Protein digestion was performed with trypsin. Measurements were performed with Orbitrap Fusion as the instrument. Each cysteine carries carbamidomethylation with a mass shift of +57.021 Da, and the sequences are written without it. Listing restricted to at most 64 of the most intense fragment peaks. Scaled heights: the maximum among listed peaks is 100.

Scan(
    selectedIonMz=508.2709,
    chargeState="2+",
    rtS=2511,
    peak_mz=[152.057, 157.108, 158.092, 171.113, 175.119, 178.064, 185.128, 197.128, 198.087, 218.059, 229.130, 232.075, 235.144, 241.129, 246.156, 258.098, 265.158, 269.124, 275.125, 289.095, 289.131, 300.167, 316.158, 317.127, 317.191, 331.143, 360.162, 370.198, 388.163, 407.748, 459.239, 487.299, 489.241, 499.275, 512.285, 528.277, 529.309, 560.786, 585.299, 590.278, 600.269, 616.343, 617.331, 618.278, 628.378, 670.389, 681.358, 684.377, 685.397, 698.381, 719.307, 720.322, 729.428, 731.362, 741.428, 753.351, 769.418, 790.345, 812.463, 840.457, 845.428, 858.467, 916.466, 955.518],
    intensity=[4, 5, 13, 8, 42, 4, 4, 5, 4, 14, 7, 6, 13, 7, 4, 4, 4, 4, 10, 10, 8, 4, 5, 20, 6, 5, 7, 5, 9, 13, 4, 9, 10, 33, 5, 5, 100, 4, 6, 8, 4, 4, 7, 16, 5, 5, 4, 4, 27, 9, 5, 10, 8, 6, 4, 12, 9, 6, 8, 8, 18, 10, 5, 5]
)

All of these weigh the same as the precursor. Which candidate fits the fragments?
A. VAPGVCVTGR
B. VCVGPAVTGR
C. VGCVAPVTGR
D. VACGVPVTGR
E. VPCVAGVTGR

VACGVPVTGR, labeled D. Counting the matched b and y ions gives 4 for A, 2 for B, 5 for C, 10 for D and 3 for E.

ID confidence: 0.99
Interpreted peaks: 175.119 y(1), 529.309 y(5), 265.158 y(5)^2+, 628.378 y(6), 685.397 y(7), 845.428 y(8), 916.466 y(9), 171.113 b(2), 331.143 b(3), 388.163 b(4), 157.108 y(1)-18, 158.092 y(1)-17, 316.158 y(3)-17, 512.285 y(5)-17, 197.128 int. VP, 218.059 int. CG, 232.075 int. AC, 289.095 int. ACG, 317.127 int. CGV
Probable co-eluting peptide: RELEGLAAR [z=2] - 246.156 y(2), 317.191 y(3), 487.299 y(5), 528.277 b(4), 585.299 b(5), 616.343 y(6), 698.381 b(6), 729.428 y(7), 769.418 b(7), 840.457 b(8), 858.467 y(8)